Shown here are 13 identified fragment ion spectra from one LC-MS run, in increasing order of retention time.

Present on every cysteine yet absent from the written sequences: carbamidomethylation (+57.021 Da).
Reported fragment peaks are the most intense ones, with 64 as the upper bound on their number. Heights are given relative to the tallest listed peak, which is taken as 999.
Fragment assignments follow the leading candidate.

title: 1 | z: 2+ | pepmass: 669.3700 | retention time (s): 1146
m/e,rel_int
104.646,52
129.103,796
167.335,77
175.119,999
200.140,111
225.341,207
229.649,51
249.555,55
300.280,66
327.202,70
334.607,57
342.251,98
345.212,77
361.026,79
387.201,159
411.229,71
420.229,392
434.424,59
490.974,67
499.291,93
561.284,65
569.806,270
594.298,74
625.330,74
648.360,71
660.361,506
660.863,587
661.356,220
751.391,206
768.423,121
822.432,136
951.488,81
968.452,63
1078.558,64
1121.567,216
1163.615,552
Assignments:
* 175.119 = y1+
* 387.201 = y3+
* 768.423 = y6+
* 420.229 = y7++
* 569.806 = y10++
* 200.140 = b2+
* 499.291 = b5+
* 1163.615 = b11+
* 751.391 = y6-NH3+
* 822.432 = y7-NH3+
* 411.229 = y7-H2O++
* 1121.567 = y10-NH3+
* 561.284 = y10-NH3++
* 660.361 = parent-H2O++
* 660.863 = parent-NH3++
Top candidate: AKGLEAPQRPDR
Certainty: 0.90
Precursor mass error: +3.2 ppm; Cleavages seen: 5 of 11; Taxon: Streptomyces peucetius

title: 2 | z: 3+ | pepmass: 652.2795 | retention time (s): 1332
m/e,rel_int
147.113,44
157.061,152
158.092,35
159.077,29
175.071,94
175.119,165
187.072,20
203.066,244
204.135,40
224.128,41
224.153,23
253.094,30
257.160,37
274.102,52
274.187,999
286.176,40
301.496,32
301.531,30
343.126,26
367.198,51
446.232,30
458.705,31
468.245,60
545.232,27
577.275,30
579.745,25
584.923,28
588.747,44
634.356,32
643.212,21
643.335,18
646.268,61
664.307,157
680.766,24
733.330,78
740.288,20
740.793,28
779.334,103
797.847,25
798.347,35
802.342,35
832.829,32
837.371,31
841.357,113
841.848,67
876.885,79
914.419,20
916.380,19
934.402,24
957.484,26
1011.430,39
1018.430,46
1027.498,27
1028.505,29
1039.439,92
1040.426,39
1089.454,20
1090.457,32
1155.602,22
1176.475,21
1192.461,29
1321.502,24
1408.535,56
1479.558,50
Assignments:
* 175.119 = y1+
* 274.187 = y2+
* 446.232 = y4+
* 577.275 = y5+
* 664.307 = y6+
* 779.334 = y7+
* 916.380 = y8+
* 458.705 = y8++
* 733.330 = y12++
* 797.847 = y13++
* 841.357 = y14++
* 876.885 = y15++
* 584.923 = y15+++
* 934.402 = y16++
* 203.066 = b2+
* 274.102 = b3+
* 1039.439 = b9+
* 1176.475 = b10+
* 588.747 = b10++
* 646.268 = b11++
* 158.092 = y1-NH3+
* 257.160 = y2-NH3+
* 343.126 = b4-H2O+
* 579.745 = b10-H2O++
* 680.766 = b12-H2O++
* 175.071 = a2+
* 1011.430 = a9+
* 159.077 = internal AS
* 187.072 = internal DA
* 253.094 = internal HD
* 798.347 = y13++ isotope
Top candidate: SDASEYRTEHDSMGDVR
Certainty: 0.99
Precursor mass error: +2.2 ppm; Cleavages seen: 12 of 16

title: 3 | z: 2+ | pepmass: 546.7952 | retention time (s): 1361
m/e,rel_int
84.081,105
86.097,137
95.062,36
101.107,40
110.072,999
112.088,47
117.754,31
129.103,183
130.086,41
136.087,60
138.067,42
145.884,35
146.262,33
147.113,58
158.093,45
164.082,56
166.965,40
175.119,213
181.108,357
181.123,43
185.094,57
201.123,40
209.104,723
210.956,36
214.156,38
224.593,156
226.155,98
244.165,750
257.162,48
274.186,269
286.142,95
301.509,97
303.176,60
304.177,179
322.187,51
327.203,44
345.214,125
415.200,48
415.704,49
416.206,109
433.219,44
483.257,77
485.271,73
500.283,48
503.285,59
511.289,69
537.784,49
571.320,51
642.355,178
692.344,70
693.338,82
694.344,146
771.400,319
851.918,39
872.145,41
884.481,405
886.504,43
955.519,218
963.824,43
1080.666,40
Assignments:
* 175.119 = y1+
* 274.186 = y2+
* 500.283 = y4+
* 571.320 = y5+
* 642.355 = y6+
* 771.400 = y7+
* 884.481 = y8+
* 955.519 = y9+
* 209.104 = b2+
* 322.187 = b3+
* 158.093 = y1-NH3+
* 257.162 = y2-NH3+
* 483.257 = y4-NH3+
* 304.177 = b3-H2O+
* 433.219 = b4-H2O+
* 181.108 = a2+
* 537.784 = parent-H2O++
* 86.097 = immonium L/I
* 110.072 = immonium H
* 112.088 = immonium R-NH3
Top candidate: HAIEAAPEVR
Certainty: 0.99
Precursor mass error: +3.2 ppm; Cleavages seen: 8 of 9

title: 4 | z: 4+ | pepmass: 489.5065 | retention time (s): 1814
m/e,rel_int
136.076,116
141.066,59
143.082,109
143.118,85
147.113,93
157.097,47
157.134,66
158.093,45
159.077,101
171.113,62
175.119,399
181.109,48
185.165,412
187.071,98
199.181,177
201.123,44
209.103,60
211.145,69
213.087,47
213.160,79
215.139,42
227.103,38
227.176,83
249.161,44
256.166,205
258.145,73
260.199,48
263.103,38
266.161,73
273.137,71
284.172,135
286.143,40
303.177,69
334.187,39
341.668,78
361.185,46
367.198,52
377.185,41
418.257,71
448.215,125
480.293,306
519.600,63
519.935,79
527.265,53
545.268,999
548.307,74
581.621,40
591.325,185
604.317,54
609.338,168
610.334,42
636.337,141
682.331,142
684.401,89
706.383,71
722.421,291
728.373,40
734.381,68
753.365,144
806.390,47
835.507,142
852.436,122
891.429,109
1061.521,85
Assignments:
* 175.119 = y1+
* 361.185 = y3+
* 448.215 = y4+
* 545.268 = y5+
* 273.137 = y5++
* 682.331 = y6+
* 341.668 = y6++
* 753.365 = y7+
* 377.185 = y7++
* 852.436 = y8+
* 728.373 = y14++
* 519.600 = y15+++
* 581.621 = y17+++
* 213.160 = b2+
* 158.093 = y1-NH3+
* 185.165 = a2+
* 141.066 = internal TG-H2O
* 143.118 = internal VA-CO
* 157.097 = internal VG
* 159.077 = internal TG
* 171.113 = internal VA
* 181.109 = internal AH-CO
* 187.071 = internal GE
* 209.103 = internal AH
* 263.103 = internal DF
* 286.143 = internal VGE
* 519.935 = y15+++ isotope
Top candidate: IVGETGGKDFVVAHPSADR
Certainty: 0.99
Precursor mass error: +3.1 ppm; Cleavages seen: 10 of 18; Taxon: Streptomyces peucetius

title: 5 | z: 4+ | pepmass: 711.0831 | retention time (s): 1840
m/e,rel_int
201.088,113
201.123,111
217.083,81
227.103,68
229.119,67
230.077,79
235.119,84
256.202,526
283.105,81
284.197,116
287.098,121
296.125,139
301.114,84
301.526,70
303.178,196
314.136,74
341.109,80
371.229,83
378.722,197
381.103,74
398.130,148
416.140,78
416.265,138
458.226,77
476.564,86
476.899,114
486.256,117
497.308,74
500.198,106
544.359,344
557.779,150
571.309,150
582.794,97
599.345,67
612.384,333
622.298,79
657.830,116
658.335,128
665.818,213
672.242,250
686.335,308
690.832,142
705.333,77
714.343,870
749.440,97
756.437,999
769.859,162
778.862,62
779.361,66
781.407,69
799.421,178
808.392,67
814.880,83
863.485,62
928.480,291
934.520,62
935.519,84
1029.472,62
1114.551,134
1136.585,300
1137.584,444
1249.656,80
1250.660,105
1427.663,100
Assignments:
* 303.178 = y2+
* 416.265 = y3+
* 544.359 = y4+
* 756.437 = y6+
* 378.722 = y6++
* 1114.551 = y10+
* 557.779 = y10++
* 622.298 = y11++
* 665.818 = y12++
* 714.343 = y13++
* 476.564 = y13+++
* 778.862 = y14++
* 201.088 = b2+
* 458.226 = b4+
* 571.309 = b5+
* 686.335 = b6+
* 799.421 = b7+
* 705.333 = y13-H2O++
* 769.859 = y14-H2O++
* 781.407 = b7-H2O+
* 201.123 = internal LD-CO
* 217.083 = internal SE
* 227.103 = internal EP
* 229.119 = internal LD
* 230.077 = internal ND
* 283.105 = internal EGN-H2O
* 287.098 = internal GND
* 296.125 = internal EPS-H2O
* 301.114 = internal EGN
* 314.136 = internal EPS
* 371.229 = internal KEL
* 416.140 = internal EGND
* 486.256 = internal KELD
* 500.198 = internal PSEGE
* 476.899 = y13+++ isotope
* 779.361 = y14++ isotope
Top candidate: AEKELDIEGNDAEPSEGEGDPDKIQR
Certainty: 0.99
Precursor mass error: +3.0 ppm; Cleavages seen: 14 of 25; Taxon: Streptomyces peucetius

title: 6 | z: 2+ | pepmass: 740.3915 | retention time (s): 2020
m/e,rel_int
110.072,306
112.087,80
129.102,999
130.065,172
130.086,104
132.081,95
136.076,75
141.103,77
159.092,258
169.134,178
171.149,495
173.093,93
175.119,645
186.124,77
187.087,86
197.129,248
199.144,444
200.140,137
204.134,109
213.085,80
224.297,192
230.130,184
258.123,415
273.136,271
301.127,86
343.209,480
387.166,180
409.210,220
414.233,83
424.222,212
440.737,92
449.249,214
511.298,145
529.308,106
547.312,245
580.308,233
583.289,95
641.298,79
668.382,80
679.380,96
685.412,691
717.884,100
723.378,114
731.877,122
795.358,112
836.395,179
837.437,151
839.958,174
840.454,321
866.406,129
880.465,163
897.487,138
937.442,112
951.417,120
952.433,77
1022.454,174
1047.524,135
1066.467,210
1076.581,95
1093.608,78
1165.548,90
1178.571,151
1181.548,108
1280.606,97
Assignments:
* 175.119 = y1+
* 685.412 = y6+
* 343.209 = y6++
* 897.487 = y8+
* 449.249 = y8++
* 1093.608 = y10+
* 547.312 = y10++
* 258.123 = b2+
* 387.166 = b3+
* 583.289 = b5+
* 668.382 = y6-NH3+
* 880.465 = y8-NH3+
* 440.737 = y8-NH3++
* 1076.581 = y10-NH3+
* 230.130 = a2+
* 731.877 = parent-NH3++
* 409.210 = internal PVPD
* 112.087 = immonium R-NH3
* 159.092 = immonium W
Top candidate: WAEPVPDGPTVRR
Certainty: 0.90
Precursor mass error: +3.7 ppm; Cleavages seen: 5 of 12; Taxon: Streptomyces peucetius

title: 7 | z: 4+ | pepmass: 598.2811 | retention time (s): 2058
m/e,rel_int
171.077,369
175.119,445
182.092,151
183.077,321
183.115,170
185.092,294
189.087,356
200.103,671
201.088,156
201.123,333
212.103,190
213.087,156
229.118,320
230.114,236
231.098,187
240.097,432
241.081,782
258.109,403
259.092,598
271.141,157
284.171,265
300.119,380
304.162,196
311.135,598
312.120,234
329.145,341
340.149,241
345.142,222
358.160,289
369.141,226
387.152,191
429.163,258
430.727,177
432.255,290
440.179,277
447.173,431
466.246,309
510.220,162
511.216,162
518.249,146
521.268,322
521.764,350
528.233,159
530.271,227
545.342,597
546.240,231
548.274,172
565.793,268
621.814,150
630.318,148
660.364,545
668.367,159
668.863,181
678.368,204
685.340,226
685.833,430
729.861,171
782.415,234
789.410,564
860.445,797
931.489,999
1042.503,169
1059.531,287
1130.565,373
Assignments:
* 175.119 = y1+
* 304.162 = y2+
* 432.255 = y3+
* 545.342 = y4+
* 660.364 = y5+
* 789.410 = y6+
* 860.445 = y7+
* 430.727 = y7++
* 931.489 = y8+
* 466.246 = y8++
* 1059.531 = y9+
* 530.271 = y9++
* 1130.565 = y10+
* 565.793 = y10++
* 630.318 = y11++
* 729.861 = y13++
* 189.087 = b2+
* 447.173 = b4+
* 546.240 = b5+
* 1042.503 = y9-NH3+
* 521.268 = y9-H2O++
* 521.764 = y9-NH3++
* 685.340 = y12-H2O++
* 685.833 = y12-NH3++
* 171.077 = b2-H2O+
* 300.119 = b3-H2O+
* 429.163 = b4-H2O+
* 528.233 = b5-H2O+
* 518.249 = a5+
* 183.077 = internal EA-H2O
* 200.103 = internal QA
* 201.088 = internal EA
* 201.123 = internal EV-CO
* 213.087 = internal TE-H2O
* 229.118 = internal EV
* 230.114 = internal EQ-CO
* 231.098 = internal TE
* 240.097 = internal EQ-H2O
* 241.081 = internal EE-H2O
* 258.109 = internal EQ
* 259.092 = internal EE
* 271.141 = internal AQA
* 311.135 = internal EQA-H2O
* 329.145 = internal EQA
* 340.149 = internal EEV-H2O
* 358.160 = internal EEV
* 369.141 = internal EEQ-H2O
* 387.152 = internal EEQ
Top candidate: STEEVEEQAQEAQAAEDLKER
Certainty: 0.99
Precursor mass error: +3.0 ppm; Cleavages seen: 15 of 20

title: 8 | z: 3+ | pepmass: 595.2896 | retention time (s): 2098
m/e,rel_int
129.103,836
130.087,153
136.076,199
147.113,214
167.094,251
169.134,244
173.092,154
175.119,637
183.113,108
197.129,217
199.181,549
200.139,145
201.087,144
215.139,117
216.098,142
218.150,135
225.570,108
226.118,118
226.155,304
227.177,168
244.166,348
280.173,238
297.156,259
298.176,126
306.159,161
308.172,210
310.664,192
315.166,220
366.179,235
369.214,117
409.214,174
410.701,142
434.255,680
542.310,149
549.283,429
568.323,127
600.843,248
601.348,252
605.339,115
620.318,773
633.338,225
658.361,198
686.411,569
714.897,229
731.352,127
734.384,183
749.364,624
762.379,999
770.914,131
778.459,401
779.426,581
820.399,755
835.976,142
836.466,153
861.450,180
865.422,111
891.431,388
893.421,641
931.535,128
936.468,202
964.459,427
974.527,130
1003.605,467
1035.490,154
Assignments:
* 175.119 = y1+
* 306.159 = y2+
* 434.255 = y3+
* 549.283 = y4+
* 620.318 = y5+
* 310.664 = y5++
* 749.364 = y6+
* 820.399 = y7+
* 410.701 = y7++
* 891.431 = y8+
* 633.338 = b5+
* 762.379 = b6+
* 893.421 = b7+
* 964.459 = b8+
* 1035.490 = b9+
* 731.352 = y6-H2O+
* 366.179 = y6-H2O++
* 605.339 = a5+
* 734.384 = a6+
* 865.422 = a7+
* 936.468 = a8+
* 173.092 = internal AE-CO
* 201.087 = internal AE
* 315.166 = internal ADK
* 136.076 = immonium Y
Top candidate: LARYEEMAAEADKMR
Certainty: 0.99
Precursor mass error: +4.3 ppm; Cleavages seen: 10 of 14; Taxon: Streptomyces peucetius

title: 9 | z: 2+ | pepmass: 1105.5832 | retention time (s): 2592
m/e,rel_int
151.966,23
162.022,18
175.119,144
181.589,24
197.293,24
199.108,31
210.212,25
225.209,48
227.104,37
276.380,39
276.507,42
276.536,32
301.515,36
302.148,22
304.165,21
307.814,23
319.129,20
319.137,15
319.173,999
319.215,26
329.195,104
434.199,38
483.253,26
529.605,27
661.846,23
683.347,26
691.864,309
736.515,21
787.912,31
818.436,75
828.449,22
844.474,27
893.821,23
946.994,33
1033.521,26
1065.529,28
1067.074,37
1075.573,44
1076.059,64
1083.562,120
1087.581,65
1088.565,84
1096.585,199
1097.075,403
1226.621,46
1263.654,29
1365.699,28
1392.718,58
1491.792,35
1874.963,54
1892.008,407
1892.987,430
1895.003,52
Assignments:
* 175.119 = y1+
* 319.173 = y3+
* 434.199 = y4+
* 818.436 = y8+
* 1226.621 = y12+
* 691.864 = y13++
* 828.449 = b9+
* 1392.718 = b14+
* 1491.792 = b15+
* 1892.008 = b19+
* 302.148 = y3-NH3+
* 1365.699 = y13-NH3+
* 683.347 = y13-NH3++
* 787.912 = b16-H2O++
* 844.474 = b17-H2O++
* 1874.963 = b19-NH3+
* 1096.585 = parent-H2O++
* 1097.075 = parent-NH3++
Top candidate: LGTAVTAVDRAAHEVTLADGSR
Certainty: 0.90
Precursor mass error: +3.0 ppm; Cleavages seen: 7 of 21

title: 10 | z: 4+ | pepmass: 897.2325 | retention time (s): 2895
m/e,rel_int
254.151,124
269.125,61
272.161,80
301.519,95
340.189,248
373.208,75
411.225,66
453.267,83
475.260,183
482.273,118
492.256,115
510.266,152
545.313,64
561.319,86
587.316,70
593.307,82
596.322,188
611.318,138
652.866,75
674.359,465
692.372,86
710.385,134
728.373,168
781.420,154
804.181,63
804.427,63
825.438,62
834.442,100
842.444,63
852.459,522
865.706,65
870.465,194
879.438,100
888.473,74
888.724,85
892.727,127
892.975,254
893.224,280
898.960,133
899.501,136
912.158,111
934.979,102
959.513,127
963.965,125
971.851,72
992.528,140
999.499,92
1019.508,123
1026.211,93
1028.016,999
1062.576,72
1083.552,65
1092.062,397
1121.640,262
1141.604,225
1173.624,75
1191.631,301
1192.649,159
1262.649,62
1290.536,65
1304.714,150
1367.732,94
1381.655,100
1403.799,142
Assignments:
* 545.313 = y4+
* 674.359 = y5+
* 870.465 = y15++
* 934.979 = y16++
* 999.499 = y17++
* 1028.016 = y18++
* 1092.062 = y19++
* 728.373 = y19+++
* 1141.604 = y20++
* 1262.649 = y22++
* 1367.732 = y24++
* 912.158 = y24+++
* 959.513 = y26+++
* 992.528 = y27+++
* 1026.211 = y28+++
* 272.161 = b3+
* 373.208 = b4+
* 510.266 = b5+
* 611.318 = b6+
* 710.385 = b7+
* 781.420 = b8+
* 852.459 = b9+
* 475.260 = b10++
* 1062.576 = b11+
* 1191.631 = b12+
* 596.322 = b12++
* 1304.714 = b13+
* 652.866 = b13++
* 1403.799 = b14+
* 1019.508 = y18-NH3++
* 1083.552 = y19-NH3++
* 254.151 = b3-H2O+
* 492.256 = b5-H2O+
* 593.307 = b6-H2O+
* 692.372 = b7-H2O+
* 834.442 = b9-H2O+
* 1173.624 = b12-H2O+
* 587.316 = b12-H2O++
* 482.273 = a5+
* 892.727 = parent-H2O++++
* 892.975 = parent-NH3++++
* 340.189 = internal PIE
* 411.225 = internal APIE
* 453.267 = internal PIEI
* 893.224 = parent-NH3++++ isotope
Top candidate: GTLTHTVAAPIEIVKGEEGVLNVTRPNDERQNK
Certainty: 0.99
Precursor mass error: +2.7 ppm; Cleavages seen: 18 of 32; Taxon: Streptomyces peucetius

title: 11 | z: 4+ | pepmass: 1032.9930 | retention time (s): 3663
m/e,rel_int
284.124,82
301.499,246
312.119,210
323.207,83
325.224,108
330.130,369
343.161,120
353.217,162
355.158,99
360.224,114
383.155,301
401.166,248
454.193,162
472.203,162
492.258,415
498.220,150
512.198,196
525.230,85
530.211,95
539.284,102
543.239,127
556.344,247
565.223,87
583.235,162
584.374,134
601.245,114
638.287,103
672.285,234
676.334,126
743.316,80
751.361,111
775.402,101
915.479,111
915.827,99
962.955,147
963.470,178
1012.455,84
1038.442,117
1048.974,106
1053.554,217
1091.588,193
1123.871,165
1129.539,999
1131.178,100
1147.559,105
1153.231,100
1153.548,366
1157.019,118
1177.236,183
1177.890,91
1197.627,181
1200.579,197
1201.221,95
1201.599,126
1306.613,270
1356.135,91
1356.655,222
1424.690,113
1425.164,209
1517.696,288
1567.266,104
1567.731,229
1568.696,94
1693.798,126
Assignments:
* 492.258 = y4+
* 1038.442 = y8+
* 962.955 = y15++
* 1048.974 = y17++
* 1157.019 = y19++
* 1306.613 = y22++
* 1356.135 = y23++
* 1424.690 = y24++
* 1567.266 = y27++
* 1693.798 = y30++
* 1129.539 = y30+++
* 1153.231 = y31+++
* 1200.579 = y33+++
* 401.166 = b4+
* 530.211 = b5+
* 601.245 = b6+
* 672.285 = b7+
* 743.316 = b8+
* 1517.696 = b16+
* 383.155 = b4-H2O+
* 512.198 = b5-H2O+
* 583.235 = b6-H2O+
* 284.124 = internal EPG
* 312.119 = internal AEE-H2O
* 330.130 = internal AEE
* 343.161 = internal EAAA
* 353.217 = internal PGVV
* 355.158 = internal QEP
* 539.284 = internal PGVVGE
Top candidate: EAAEEAAAPGVVGEHVSLVSEGDRVVTHFFECQEPGYR
Certainty: 0.90
Precursor mass error: +3.5 ppm; Cleavages seen: 14 of 37

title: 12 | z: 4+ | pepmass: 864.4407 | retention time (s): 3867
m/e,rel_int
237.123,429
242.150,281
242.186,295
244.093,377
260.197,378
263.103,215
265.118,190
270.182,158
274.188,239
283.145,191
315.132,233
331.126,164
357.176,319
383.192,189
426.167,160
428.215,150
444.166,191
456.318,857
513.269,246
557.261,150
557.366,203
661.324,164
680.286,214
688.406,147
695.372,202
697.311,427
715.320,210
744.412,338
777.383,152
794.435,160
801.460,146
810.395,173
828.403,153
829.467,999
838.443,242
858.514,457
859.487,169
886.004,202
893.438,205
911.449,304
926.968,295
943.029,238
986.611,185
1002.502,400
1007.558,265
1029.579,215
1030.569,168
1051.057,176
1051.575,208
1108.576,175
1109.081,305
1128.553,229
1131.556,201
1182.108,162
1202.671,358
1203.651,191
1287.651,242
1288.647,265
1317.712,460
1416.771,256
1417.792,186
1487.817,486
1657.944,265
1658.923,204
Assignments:
* 260.197 = y2+
* 456.318 = y4+
* 557.366 = y5+
* 688.406 = y6+
* 858.514 = y8+
* 986.611 = y9+
* 1202.671 = y11+
* 1317.712 = y12+
* 1416.771 = y13+
* 1487.817 = y14+
* 744.412 = y14++
* 1657.944 = y16+
* 829.467 = y16++
* 886.004 = y17++
* 943.029 = y18++
* 1007.558 = y19++
* 1051.057 = y20++
* 1108.576 = y21++
* 1182.108 = y22++
* 357.176 = b3+
* 428.215 = b4+
* 557.261 = b5+
* 715.320 = b7+
* 828.403 = b8+
* 242.186 = y2-H2O+
* 270.182 = y5-H2O++
* 697.311 = b7-H2O+
* 810.395 = b8-H2O+
* 911.449 = b9-H2O+
* 237.123 = internal TY-CO
* 242.150 = internal GIA
* 244.093 = internal NE
* 263.103 = internal FD
* 265.118 = internal TY
* 315.132 = internal NEA
* 331.126 = internal SEN
* 426.167 = internal YFD
* 1109.081 = y21++ isotope
Top candidate: INEAEGTITYFDSENIGIAVDSEKGLMTPVIK
Certainty: 0.99
Precursor mass error: +3.2 ppm; Cleavages seen: 22 of 31; Taxon: Streptomyces peucetius

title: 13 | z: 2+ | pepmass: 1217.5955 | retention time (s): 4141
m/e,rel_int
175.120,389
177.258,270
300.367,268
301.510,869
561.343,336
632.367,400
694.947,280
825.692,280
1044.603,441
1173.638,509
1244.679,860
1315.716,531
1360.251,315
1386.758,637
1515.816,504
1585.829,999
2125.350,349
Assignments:
* 175.120 = y1+
* 561.343 = y5+
* 632.367 = y6+
* 1044.603 = y10+
* 1173.638 = y11+
* 1244.679 = y12+
* 1315.716 = y13+
* 1386.758 = y14+
* 1515.816 = y15+
Top candidate: DVCGTTDVAEAAAELADLATATLR
Certainty: 0.90
Precursor mass error: +2.9 ppm; Cleavages seen: 9 of 23; Taxon: Streptomyces peucetius

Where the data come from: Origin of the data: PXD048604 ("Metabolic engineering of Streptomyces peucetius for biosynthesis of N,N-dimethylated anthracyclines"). The sample comes from Streptomyces peucetius subsp. caesius. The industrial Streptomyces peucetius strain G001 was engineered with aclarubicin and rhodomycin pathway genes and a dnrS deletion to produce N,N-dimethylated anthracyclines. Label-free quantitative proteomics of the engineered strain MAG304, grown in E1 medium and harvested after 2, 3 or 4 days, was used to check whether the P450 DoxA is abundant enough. The sample was digested using trypsin. Setup: Q Exactive HF, HCD.